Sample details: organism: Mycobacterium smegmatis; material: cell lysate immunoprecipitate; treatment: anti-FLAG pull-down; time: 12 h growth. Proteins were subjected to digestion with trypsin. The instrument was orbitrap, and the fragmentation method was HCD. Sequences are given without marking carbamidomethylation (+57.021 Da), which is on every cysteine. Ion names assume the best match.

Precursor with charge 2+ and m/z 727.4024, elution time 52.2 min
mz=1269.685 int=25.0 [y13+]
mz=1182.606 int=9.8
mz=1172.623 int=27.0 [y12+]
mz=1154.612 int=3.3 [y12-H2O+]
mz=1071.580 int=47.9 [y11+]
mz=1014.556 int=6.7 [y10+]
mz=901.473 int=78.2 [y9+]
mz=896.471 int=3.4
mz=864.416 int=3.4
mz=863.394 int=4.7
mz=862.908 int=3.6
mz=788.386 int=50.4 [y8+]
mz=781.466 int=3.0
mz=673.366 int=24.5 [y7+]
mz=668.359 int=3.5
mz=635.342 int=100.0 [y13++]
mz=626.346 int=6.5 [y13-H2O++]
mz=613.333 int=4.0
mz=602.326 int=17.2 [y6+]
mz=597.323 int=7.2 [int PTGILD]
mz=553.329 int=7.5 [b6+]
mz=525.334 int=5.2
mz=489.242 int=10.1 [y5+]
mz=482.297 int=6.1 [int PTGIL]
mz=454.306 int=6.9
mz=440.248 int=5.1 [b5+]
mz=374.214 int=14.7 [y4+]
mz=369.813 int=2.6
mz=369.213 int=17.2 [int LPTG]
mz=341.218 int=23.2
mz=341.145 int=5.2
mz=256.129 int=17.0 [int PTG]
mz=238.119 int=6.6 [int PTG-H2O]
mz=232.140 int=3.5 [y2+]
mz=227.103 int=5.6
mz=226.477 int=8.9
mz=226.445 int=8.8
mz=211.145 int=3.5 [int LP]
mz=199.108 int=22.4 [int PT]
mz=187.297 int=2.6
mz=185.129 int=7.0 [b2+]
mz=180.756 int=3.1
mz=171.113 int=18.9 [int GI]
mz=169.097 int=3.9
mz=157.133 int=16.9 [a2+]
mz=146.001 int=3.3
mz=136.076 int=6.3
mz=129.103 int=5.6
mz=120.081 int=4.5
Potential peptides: {"ALPTGILDALDAAGR": "99%"}
Mods: none
Calculated monoisotopic mass: 1452.7936 Da
Cleavages seen: 11 of 14
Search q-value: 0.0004
Stretches of unproven order: A1-L2, G14-R15